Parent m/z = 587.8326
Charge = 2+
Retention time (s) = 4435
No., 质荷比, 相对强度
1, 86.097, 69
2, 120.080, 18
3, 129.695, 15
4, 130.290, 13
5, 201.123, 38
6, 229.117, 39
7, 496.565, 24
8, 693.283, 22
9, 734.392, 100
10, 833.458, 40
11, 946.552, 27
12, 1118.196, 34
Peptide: DILVAFNNLR
Confidence: low
Could also be: DIIVAFNNLR (very low)
These differ only by I and L, which have the same mass.
Matched peaks for the first candidate: 734.392 [y6]; 833.458 [y7]; 946.552 [y8]; 229.117 [b2]; 201.123 [a2]; 86.097 [immonium L/I]; 120.080 [immonium F]

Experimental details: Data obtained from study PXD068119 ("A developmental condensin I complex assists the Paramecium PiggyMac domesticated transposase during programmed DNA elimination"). Sample from Paramecium tetraurelia. The peptides result from digestion with trypsin. The experiment used timsTOF Pro 2 as its mass spectrometer.